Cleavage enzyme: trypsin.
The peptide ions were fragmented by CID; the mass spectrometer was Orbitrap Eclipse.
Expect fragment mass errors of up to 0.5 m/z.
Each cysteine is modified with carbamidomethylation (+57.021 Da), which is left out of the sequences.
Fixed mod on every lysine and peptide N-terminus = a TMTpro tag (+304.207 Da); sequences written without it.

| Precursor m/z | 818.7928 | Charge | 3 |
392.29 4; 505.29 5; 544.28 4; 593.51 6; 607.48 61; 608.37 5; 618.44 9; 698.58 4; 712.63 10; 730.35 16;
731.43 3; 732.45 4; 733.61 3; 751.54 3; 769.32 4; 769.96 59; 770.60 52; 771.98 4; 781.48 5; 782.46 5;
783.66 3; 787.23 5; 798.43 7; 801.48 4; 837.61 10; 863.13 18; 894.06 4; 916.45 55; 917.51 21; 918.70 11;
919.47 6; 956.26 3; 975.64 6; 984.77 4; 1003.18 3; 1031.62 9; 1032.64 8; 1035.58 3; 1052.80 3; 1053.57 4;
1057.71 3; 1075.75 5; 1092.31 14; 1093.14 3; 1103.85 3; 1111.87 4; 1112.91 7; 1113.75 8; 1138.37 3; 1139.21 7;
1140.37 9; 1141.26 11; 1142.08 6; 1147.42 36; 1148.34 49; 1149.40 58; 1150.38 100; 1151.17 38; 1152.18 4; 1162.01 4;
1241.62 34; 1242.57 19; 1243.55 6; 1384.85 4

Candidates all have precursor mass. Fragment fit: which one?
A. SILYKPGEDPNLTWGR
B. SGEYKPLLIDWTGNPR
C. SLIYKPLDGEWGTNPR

The answer is C. Matched b and y fragment ions: 13 for A, 10 for B and 22 for C.

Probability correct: 0.99
Ion assignments: [(607.48, "b5++"), (769.96, "b8++"), (916.45, "y8"), (1241.62, "y11"), (917.51, "y8 M+1"), (1242.57, "y11 M+1"), (863.13, "b10++"), (730.35, "y6"), (1092.31, "b14++"), (837.61, "y12++"), (712.63, "b7++"), (1031.62, "y9"), (1140.37, "b15++"), (618.44, "b3"), (798.43, "b9++"), (781.48, "b4"), (505.29, "b2"), (544.28, "y5"), (984.77, "b12++"), (392.29, "b1"), (731.43, "y6 M+1"), (956.26, "b11++")]